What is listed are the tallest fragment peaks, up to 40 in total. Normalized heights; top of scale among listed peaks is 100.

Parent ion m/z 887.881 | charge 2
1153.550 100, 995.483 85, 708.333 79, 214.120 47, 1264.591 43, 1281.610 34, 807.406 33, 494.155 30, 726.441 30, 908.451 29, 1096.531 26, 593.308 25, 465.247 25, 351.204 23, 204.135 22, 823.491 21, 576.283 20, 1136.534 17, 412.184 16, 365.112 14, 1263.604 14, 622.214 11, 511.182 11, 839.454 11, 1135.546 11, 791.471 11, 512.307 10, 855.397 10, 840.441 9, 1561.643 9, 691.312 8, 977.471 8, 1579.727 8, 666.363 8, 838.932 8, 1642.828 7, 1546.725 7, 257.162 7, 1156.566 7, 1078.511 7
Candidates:
- NVC(triox)EQGTSTVDQNFGK: good
Modified residues: trioxidation on C3 | Matched intensity: 80% | Cleavages seen: 13 of 15 | Protein match: TP53-binding protein 1 (TP53BP1, Q12888) | Residues: 1176-1191 | Protein's organism: Homo sapiens
Marked peaks:
204.135	y2 +GK
351.204	y3 +F
465.247	y4 +N
593.308	y5 +Q
708.333	y6 +D
807.406	y7 +V
908.451	y8 +T
995.483	y9 +S
1096.531	y10 +T
1153.550	y11 +G
1281.610	y12 +Q
1561.643	y14 +C(triox)E
214.120	b2 +NV
365.112	b3 +C(triox)
494.155	b4 +E
622.214	b5 +Q
576.283	y5-NH3
691.312	y6-NH3
977.471	y9-H2O
1078.511	y10-H2O
1135.546	y11-H2O
1136.534	y11-NH3
1263.604	y12-H2O
1264.591	y12-NH3

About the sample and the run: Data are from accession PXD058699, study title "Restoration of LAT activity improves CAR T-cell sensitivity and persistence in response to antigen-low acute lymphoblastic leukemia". Organism of origin: Homo sapiens. The proteins had been digested by trypsin. The instrument in this experiment was Q Exactive HF-X. Charge deconvolution was applied to those fragments whose charge was readable.